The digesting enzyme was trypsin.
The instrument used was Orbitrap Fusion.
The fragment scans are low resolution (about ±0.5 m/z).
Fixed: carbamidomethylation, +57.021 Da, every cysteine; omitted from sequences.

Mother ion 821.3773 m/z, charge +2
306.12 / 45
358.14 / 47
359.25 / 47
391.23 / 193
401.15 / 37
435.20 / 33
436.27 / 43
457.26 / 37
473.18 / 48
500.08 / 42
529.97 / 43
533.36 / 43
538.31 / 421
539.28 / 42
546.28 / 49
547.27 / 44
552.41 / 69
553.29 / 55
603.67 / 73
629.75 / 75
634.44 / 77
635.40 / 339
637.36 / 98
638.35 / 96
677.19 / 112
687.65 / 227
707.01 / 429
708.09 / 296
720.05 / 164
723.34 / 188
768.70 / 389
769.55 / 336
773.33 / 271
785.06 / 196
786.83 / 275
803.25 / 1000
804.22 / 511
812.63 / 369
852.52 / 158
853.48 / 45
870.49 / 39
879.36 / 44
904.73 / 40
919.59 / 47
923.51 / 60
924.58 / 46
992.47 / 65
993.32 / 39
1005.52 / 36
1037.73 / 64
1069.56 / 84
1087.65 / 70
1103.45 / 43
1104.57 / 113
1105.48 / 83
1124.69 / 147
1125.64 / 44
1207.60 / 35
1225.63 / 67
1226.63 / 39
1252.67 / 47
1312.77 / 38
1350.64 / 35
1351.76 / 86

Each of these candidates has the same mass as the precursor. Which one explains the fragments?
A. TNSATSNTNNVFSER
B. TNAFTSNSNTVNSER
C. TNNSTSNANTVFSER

Best fit: C

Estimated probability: 0.99
Marked peaks: y3 (391.23), y4 (538.31), y4 isotope (539.28), y5 (637.36), b8-NH3 (773.33), precursor-H2O 2+ (812.63), y7 (852.52), y7 isotope (853.48), y8 (923.51), b10 (1005.52), b11-NH3 (1087.65), b11 (1104.57), b11 isotope (1105.48), y10 (1124.69), y10 isotope (1125.64), y11-H2O (1207.60), y11 (1225.63), y11 isotope (1226.63), y12 (1312.77)